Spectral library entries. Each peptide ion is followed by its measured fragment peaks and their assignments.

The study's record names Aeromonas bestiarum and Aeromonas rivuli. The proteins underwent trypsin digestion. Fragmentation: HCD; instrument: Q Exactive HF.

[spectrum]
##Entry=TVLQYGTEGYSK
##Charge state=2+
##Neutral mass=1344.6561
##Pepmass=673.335
# & Mass & Int. & label \\
1 & 129.102 & 26 & y1-H2O \\
2 & 131.118 & 14 &  \\
3 & 133.506 & 5 &  \\
4 & 136.076 & 43 & imm. Y \\
5 & 147.113 & 8 & y1 \\
6 & 153.624 & 5 &  \\
7 & 155.118 & 4 &  \\
8 & 172.422 & 5 &  \\
9 & 173.129 & 100 & a2 \\
10 & 175.119 & 5 &  \\
11 & 181.097 & 13 &  \\
12 & 187.417 & 4 &  \\
13 & 201.124 & 43 & b2 \\
14 & 209.101 & 7 &  \\
15 & 234.145 & 5 & y2 \\
16 & 242.150 & 16 & int. LQ \\
17 & 300.753 & 5 &  \\
18 & 301.107 & 5 &  \\
19 & 454.233 & 6 & y4 \\
20 & 470.482 & 7 &  \\
21 & 501.808 & 5 &  \\
22 & 537.757 & 5 &  \\
23 & 741.347 & 7 & y7 \\
24 & 836.420 & 7 &  \\
25 & 904.404 & 8 & y8 \\
P(correct): 0.99

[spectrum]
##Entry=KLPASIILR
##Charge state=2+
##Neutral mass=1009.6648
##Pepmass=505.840
# & Mass & Int. & label \\
1 & 120.081 & 8 &  \\
2 & 127.087 & 3 &  \\
3 & 129.093 & 4 &  \\
4 & 129.102 & 100 &  \\
5 & 136.076 & 17 &  \\
6 & 141.066 & 3 &  \\
7 & 141.103 & 12 &  \\
8 & 143.118 & 3 &  \\
9 & 145.097 & 17 &  \\
10 & 153.616 & 3 &  \\
11 & 157.109 & 2 & y1-H2O \\
12 & 159.077 & 4 &  \\
13 & 163.876 & 2 &  \\
14 & 169.097 & 7 &  \\
15 & 173.093 & 15 &  \\
16 & 173.105 & 3 &  \\
17 & 175.119 & 19 & y1 \\
18 & 177.728 & 2 &  \\
19 & 185.165 & 2 &  \\
20 & 197.166 & 6 &  \\
21 & 209.096 & 3 &  \\
22 & 214.333 & 2 &  \\
23 & 224.176 & 3 & b2-H2O \\
24 & 242.186 & 2 & b2 \\
25 & 283.145 & 3 &  \\
26 & 301.086 & 3 &  \\
27 & 435.086 & 2 &  \\
28 & 470.471 & 4 &  \\
29 & 589.976 & 2 &  \\
30 & 601.406 & 4 & y5 \\
31 & 672.440 & 4 & y6 \\
32 & 769.492 & 21 & y7 \\
33 & 836.334 & 4 &  \\
P(correct): 0.99